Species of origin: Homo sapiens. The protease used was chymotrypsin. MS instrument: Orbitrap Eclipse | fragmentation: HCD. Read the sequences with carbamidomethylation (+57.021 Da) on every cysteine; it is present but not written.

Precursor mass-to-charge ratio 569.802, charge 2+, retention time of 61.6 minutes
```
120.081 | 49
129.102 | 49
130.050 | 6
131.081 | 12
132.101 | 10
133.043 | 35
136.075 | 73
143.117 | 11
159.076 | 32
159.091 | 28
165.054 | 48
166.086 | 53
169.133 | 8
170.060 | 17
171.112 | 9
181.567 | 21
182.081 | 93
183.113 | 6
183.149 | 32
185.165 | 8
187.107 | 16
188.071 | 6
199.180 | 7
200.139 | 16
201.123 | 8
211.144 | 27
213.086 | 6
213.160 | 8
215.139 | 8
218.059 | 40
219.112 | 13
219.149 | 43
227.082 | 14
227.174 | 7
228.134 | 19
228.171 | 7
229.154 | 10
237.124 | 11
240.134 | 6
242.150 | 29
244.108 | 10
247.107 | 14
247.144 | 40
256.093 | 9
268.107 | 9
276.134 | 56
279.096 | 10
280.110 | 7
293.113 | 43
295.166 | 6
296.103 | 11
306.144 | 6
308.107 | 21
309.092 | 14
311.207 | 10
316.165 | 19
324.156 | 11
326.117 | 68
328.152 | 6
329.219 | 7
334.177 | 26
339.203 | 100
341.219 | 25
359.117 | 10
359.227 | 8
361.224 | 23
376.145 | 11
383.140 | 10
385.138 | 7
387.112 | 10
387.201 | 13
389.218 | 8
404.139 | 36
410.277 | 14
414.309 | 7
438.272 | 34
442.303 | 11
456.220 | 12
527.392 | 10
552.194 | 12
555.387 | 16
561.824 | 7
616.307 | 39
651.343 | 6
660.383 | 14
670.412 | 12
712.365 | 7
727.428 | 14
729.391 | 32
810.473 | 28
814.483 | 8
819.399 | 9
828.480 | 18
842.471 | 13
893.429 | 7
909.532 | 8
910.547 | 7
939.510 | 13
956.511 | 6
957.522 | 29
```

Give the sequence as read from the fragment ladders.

The 2+ precursor at m/z 569.802 corresponds to a neutral mass of 1137.589 Da.

b series (read from the N-terminus; start 1.007, a proton):
b2 228.171: +227.164 = a gap that may be K + V (this step gives no order)
b3 329.219: +101.048 = T
b4 442.303: +113.084 = L/I
b5 555.387: +113.084 = L/I
b6 670.412: +115.025 = D
b7 727.428: +57.016 = G
b8 828.480: +101.052 = T
b9 957.522: +129.042 = E
Last b ion to MH+ minus water: 163.06 = Y

Sequence with mass gaps: (227.164 Da)TLLDGTEY. L stands for leucine or isoleucine, which have the same mass.

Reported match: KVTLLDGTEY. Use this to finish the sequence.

KV weighs 227.163, for the gap of 227.164.
Peptide mass: 1137.592 Da (calculated).

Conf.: very strong
Fragment assignments: 136.075 = imm(Y) | 182.081 = y(1)+ | 211.144 = b(2)-NH3+ | 228.171 = b(2)+ | 293.113 = y(2)-H2O+ | 311.207 = b(3)-H2O+ | 329.219 = b(3)+ | 414.309 = a(4)+ | 442.303 = b(4)+ | 527.392 = a(5)+ | 555.387 = b(5)+ | 670.412 = b(6)+ | 727.428 = b(7)+ | 810.473 = b(8)-H2O+ | 828.480 = b(8)+ | 893.429 = y(8)-H2O+ | 939.510 = b(9)-H2O+ | 957.522 = b(9)+